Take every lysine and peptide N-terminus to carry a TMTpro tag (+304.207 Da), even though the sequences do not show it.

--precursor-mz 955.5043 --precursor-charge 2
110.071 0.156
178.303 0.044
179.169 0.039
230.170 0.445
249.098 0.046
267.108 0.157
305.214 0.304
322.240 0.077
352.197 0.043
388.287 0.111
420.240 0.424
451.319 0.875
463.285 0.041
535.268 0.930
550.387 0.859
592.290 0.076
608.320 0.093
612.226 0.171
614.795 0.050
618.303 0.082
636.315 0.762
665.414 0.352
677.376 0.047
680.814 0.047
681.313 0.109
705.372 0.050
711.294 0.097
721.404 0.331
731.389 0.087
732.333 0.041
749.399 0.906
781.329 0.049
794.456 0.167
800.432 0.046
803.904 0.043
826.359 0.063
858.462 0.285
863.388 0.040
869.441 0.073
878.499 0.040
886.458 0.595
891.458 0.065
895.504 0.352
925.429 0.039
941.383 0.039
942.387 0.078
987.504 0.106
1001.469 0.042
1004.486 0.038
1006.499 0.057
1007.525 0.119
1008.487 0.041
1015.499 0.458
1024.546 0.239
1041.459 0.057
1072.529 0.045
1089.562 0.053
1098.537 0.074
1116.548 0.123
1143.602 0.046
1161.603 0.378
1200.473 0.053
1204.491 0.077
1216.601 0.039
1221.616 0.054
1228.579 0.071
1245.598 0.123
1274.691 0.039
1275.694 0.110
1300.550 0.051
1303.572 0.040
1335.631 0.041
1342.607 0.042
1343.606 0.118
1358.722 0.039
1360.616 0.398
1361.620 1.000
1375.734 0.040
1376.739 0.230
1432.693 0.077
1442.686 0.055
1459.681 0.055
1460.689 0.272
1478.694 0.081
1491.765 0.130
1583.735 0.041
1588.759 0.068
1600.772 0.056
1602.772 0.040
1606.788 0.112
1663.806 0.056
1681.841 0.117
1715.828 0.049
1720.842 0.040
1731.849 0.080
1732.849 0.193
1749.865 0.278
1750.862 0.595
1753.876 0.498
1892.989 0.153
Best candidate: DDTLHETEDVK (firm)
Modified residues: only the fixed ones
Formula: C69[13C]14H134N16[15N]4O30
Share of listed intensity explained: 59%
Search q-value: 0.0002
Neutral mass: 1908.994 Da
Residues whose order the peaks leave open: none
Ion assignments: y1 (451.319); y2 (550.387); y3 (665.414); y4 (794.456); y5 (895.504); y6 (1024.546); y7 (1161.603); y8 (1274.691); y9 (1375.734); b1 (420.240); b2 (535.268); b3 (636.315); b4 (749.399); b5 (886.458); b6 (1015.499); b7 (1116.548); b8 (1245.598); b9 (1360.616); b9^2 (680.814); b10 (1459.681); y6-NH3 (1007.525); y7-H2O (1143.602); y9-NH3 (1358.722); b3-H2O (618.303); b4-H2O (731.389); b7-H2O (1098.537); b9-H2O (1342.607); a3 (608.320); a4 (721.404); a5 (858.462); a6 (987.504); int. HE-H2O (249.098); int. HE (267.108); int. TLH (352.197); imm. H (110.071); intact tag (305.214)

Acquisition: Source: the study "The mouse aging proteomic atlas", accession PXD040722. The sample was obtained from Mus musculus. Experimental condition: strain: C57BL/6J; genotype: wild type; mixed in run: ages 6, 15, 24 and 30 months. Proteins were subjected to digestion with trypsin. The spectra were recorded on Orbitrap Fusion Lumos.